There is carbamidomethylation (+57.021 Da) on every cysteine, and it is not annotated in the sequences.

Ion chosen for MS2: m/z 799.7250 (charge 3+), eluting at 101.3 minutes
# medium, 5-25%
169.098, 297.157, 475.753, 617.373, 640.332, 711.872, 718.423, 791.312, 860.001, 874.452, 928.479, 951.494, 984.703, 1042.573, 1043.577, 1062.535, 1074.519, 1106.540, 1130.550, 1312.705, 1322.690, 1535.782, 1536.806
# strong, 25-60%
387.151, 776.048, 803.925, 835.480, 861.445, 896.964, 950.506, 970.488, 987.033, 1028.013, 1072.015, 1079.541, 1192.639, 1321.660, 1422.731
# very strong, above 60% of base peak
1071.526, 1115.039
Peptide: APSSDFADAITELEDAFSRQVK
Estimated confidence: near certain, 99%
Other candidates: nothing close
Modifications: none | Monoisotopic mass: 2396.1496 Da | Source protein: IQ motif and SEC7 domain-containing protein 1 (IQSEC1, Q6DN90)
Matched peaks: [(617.373, "y5"), (835.480, "y7"), (950.506, "y8"), (475.753, "y8^2"), (1079.541, "y9"), (1192.639, "y10"), (1321.660, "y11"), (1422.731, "y12"), (711.872, "y12^2"), (1535.782, "y13"), (803.925, "y14^2"), (861.445, "y15^2"), (896.964, "y16^2"), (970.488, "y17^2"), (1028.013, "y18^2"), (1071.526, "y19^2"), (1115.039, "y20^2"), (776.048, "y21^3"), (169.098, "b2"), (791.312, "b8"), (1062.535, "y9-17"), (1106.540, "y20-17^2"), (387.151, "int(PSSD)")]

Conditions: The sample originates from Homo sapiens. Sample details: strain: U2OS; treatment: untreated; time: 0 h; extract: His10-SUMO-2 conjugate purification (denaturing). Precursor fragmentation: HCD.